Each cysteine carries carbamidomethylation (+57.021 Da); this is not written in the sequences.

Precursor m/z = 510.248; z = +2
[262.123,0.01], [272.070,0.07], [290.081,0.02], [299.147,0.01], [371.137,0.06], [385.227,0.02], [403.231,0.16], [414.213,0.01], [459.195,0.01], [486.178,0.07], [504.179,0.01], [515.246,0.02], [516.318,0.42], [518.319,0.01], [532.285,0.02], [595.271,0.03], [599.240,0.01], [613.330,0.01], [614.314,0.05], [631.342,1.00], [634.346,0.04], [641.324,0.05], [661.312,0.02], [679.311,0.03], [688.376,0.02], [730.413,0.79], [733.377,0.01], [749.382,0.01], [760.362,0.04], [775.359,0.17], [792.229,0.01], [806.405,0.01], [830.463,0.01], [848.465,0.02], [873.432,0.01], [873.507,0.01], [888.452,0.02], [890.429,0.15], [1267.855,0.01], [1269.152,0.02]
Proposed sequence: ECVDIVER
Confidence: 0.99
PTMs: only the fixed ones | Monoisotopic mass: 1018.4753 Da | Matched intensity: 79% | Bond coverage: 5 of 7 | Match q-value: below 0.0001
Fragment ions:
b2-H2O	272.070
b2	290.081
b3-H2O	371.137
y3-H2O	385.227
y3	403.231
b4	504.179
y4	516.318
y5-H2O	613.330
y5-NH3	614.314
y5	631.342
y6	730.413
y7	890.429

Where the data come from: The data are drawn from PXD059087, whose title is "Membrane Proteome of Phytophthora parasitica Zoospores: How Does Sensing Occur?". The biological source of the sample is Phytophthora nicotianae. Flagella and cell bodies separated, membrane proteins enriched (Mem-PER kit), SDS-PAGE gel bands trypsin-digested, C18 desalted; nanoElute C18 Aurora column, timsTOF Pro, positive DDA-PASEF, PEAKS label-free quantification. The sample: material: zoospore flagella membrane fraction; time: zoospore stage; medium: V8 liquid medium, then 2% water agar for 7 days, zoospores released in water; extract: membrane-enriched (Mem-PER), SDS-PAGE gel band in-gel tryptic digest. The peptides come from proteins digested with trypsin. MS instrument: timsTOF Pro.